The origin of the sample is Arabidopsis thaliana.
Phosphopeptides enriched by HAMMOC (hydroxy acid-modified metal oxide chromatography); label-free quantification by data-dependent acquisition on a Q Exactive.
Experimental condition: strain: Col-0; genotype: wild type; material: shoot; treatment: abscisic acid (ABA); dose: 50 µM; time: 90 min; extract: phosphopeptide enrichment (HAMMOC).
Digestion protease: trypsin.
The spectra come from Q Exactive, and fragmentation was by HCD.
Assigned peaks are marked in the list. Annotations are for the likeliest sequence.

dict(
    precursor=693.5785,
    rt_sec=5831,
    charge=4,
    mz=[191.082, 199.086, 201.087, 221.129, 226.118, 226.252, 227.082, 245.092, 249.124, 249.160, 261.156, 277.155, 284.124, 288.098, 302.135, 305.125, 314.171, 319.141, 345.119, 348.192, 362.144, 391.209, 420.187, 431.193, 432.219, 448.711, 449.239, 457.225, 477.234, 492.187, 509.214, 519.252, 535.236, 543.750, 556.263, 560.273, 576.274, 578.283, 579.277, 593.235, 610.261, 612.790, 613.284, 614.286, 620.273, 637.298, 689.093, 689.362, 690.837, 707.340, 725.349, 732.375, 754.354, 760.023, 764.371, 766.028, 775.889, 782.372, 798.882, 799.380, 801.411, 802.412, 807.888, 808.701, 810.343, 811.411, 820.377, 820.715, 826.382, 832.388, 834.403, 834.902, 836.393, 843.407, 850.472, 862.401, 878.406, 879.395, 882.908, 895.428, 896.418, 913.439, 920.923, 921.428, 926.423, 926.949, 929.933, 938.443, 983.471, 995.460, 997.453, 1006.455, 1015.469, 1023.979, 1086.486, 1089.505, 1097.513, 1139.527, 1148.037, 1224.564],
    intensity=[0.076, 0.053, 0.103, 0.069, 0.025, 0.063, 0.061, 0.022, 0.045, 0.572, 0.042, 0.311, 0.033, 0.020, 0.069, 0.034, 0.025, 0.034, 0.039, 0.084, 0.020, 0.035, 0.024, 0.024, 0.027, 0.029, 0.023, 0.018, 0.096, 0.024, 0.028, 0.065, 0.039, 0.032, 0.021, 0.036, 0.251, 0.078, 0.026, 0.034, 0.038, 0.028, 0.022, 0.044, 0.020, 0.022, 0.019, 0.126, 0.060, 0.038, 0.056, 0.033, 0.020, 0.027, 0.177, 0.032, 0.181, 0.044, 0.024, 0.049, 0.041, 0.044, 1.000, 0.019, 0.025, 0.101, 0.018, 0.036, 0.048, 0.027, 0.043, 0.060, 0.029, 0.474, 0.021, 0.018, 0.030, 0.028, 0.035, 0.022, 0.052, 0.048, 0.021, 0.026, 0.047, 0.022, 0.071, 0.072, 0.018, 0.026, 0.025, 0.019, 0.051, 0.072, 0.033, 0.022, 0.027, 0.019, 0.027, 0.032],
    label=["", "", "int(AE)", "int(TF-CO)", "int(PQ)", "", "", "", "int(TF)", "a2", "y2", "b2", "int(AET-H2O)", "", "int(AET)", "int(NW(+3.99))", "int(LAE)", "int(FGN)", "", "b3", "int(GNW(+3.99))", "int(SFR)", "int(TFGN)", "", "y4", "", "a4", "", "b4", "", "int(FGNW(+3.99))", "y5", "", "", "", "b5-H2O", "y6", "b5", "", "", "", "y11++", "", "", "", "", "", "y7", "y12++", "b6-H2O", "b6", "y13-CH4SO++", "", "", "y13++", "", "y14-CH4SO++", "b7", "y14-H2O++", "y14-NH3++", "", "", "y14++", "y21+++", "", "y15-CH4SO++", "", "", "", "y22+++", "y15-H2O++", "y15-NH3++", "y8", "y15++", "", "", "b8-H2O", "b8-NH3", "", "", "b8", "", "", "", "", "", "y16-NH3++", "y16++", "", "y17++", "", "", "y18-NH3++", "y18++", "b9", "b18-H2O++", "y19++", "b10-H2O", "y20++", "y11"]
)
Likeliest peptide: YLAETFGNW(+3.99)ASFRPQYM(+15.99)IGSGNNK, 90%
Calculated mass: 2770.2810 Da | Precursor error: +1.4 ppm | Share of listed intensity explained: 80% | Bond coverage: 18 of 23 | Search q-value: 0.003